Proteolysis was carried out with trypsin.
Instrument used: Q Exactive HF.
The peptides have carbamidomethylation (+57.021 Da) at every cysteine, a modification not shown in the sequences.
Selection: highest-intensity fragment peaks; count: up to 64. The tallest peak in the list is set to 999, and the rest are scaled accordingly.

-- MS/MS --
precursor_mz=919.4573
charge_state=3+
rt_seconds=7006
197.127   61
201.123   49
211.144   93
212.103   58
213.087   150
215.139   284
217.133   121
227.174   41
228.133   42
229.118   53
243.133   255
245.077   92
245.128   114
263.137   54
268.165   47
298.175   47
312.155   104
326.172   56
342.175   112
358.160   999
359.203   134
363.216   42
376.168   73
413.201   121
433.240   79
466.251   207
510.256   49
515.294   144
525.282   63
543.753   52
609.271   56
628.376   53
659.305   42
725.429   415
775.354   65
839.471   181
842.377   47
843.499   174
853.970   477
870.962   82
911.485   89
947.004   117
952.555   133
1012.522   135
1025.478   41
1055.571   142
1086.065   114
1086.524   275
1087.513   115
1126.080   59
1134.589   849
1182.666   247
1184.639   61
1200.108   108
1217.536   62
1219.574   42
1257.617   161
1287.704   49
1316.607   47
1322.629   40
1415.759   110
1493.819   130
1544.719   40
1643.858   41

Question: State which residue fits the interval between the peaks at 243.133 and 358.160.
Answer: They sit 115.027 apart, and that matches aspartate (D) (residue mass 115.027).

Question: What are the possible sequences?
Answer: LEDMPFMADGRPVDMVLNPLGVPSR
Match probability: 99%

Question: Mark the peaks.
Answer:
m/z 359.203: y3
m/z 515.294: y5
m/z 628.376: y6
m/z 725.429: y7
m/z 363.216: y7 2+
m/z 839.471: y8
m/z 952.555: y9
m/z 1182.666: y11
m/z 1493.819: y14
m/z 853.970: y16 2+
m/z 911.485: y17 2+
m/z 947.004: y18 2+
m/z 1012.522: y19 2+
m/z 1086.065: y20 2+
m/z 1134.589: y21 2+
m/z 1200.108: y22 2+
m/z 1257.617: y23 2+
m/z 243.133: b2
m/z 358.160: b3
m/z 342.175: y3-NH3
m/z 1126.080: y21-NH3 2+
m/z 215.139: a2
m/z 197.127: int PV
m/z 211.144: int PL
m/z 212.103: int NP
m/z 217.133: int PF-CO
m/z 228.133: int LN
m/z 245.077: int ED
m/z 245.128: int PF
m/z 268.165: int PLG
m/z 312.155: int PVD
m/z 376.168: int MPF

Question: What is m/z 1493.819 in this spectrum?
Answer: m/z 1493.819 is identified as y14, representing the last 14 residues (PVDMVLNPLGVPSR), charge 1+.